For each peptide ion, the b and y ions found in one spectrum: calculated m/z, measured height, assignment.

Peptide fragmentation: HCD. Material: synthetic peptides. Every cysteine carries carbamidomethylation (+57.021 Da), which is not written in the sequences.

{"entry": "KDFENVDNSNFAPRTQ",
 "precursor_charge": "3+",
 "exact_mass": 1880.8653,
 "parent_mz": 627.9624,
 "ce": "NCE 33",
 "mz": [147.0764,244.1292,248.1241,251.1426,286.6612,391.1976,404.2252,501.2780,520.2402,525.2303,572.3151,634.2831,655.7860,719.3835,733.3515,833.4265,848.3785,920.4584,962.4214,1049.4534,1163.4963],
 "intensity": [8,7,2,12,2,3,3,100,5,4,37,6,4,20,7,6,7,2,3,2,3],
 "ann": ["y1","b2","y2","y4++","y5++","b3","y3","y4","b4","b9++","y5","b5","b11++","y6","b6","y7","b7","y8","b8","b9","b10"]}

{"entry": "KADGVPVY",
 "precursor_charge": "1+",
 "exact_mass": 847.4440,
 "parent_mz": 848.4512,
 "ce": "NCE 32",
 "mz": [200.1394,281.1496,315.1663,372.1878,378.2024,471.2562,477.2708,568.3090,667.3774],
 "intensity": [5,4,30,4,41,100,5,9,15],
 "ann": ["b2","y2","b3","b4","y3","b5","y4","b6","b7"]}

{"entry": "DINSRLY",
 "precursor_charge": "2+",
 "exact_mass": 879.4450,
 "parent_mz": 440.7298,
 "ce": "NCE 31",
 "mz": [182.0812,229.1183,295.1652,451.2664,538.2984,586.2944,652.3413,699.3784],
 "intensity": [3,6,2,3,18,5,100,1],
 "ann": ["y1","b2","y2","y3","y4","b5","y5","b6"]}